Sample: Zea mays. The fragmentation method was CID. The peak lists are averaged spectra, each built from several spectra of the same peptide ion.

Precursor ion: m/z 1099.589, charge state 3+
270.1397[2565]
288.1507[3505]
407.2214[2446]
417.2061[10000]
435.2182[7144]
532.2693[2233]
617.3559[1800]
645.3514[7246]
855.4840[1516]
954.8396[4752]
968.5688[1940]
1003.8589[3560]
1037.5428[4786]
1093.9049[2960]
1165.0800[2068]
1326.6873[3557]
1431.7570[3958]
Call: SVTFPLPLLGVAYQQLVHGSSAVTGDGSASPLK
ID confidence: low
Other contenders: none
Explained peaks:
| m/z | ion |
|---|---|
| 417.2061 | b4-18 |
| 645.3514 | b6 |
| 435.2182 | b4 |
| 1037.5428 | y31^3 |
| 1431.7570 | y29^2 |
| 1003.8589 | y30^3 |
| 1326.6873 | y27^2 |
| 288.1507 | b3 |
| 1093.9049 | p-17^3 |
| 270.1397 | b3-18 |
| 407.2214 | a4 |
| 532.2693 | b5 |
| 1165.0800 | y24^2 |
| 968.5688 | b9 |
| 617.3559 | a6 |
| 855.4840 | b8 |